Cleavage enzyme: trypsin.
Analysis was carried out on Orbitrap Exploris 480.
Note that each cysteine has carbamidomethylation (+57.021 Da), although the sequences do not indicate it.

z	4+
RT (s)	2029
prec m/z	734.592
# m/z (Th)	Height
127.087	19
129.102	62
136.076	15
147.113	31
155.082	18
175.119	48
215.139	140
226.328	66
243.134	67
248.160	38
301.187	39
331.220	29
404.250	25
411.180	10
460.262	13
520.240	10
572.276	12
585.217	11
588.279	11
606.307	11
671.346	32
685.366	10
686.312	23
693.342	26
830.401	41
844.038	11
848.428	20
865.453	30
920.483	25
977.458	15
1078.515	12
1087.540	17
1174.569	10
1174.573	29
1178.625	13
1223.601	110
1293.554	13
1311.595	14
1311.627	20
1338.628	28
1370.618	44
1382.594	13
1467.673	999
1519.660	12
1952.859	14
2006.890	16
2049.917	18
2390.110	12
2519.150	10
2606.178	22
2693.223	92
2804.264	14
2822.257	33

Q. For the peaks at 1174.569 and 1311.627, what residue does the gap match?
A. Subtraction gives 137.058, which matches the residue mass of histidine (H) (137.059).

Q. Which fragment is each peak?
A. 147.113 -> y1 +K, 248.160 -> y2 +T, 404.250 -> y4 +GV, 606.307 -> y6 +SD, 693.342 -> y7 +S, 1087.540 -> y11, 1174.569 -> y12 +S, 1311.627 -> y13 +H, 2006.890 -> y19, 2390.110 -> y22 +QRV, 2519.150 -> y23 +E, 2606.178 -> y24 +S, 2693.223 -> y25 +S, 2822.257 -> y26 +E, 243.134 -> b2 +LE, 830.401 -> b7, 129.102 -> y1-H2O, 2804.264 -> y26-H2O, 215.139 -> a2, 136.076 -> Y immonium

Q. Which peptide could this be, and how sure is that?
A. LESSEQRVPCSTSYHSSGLHSSDGVTK
Est. probability: 99%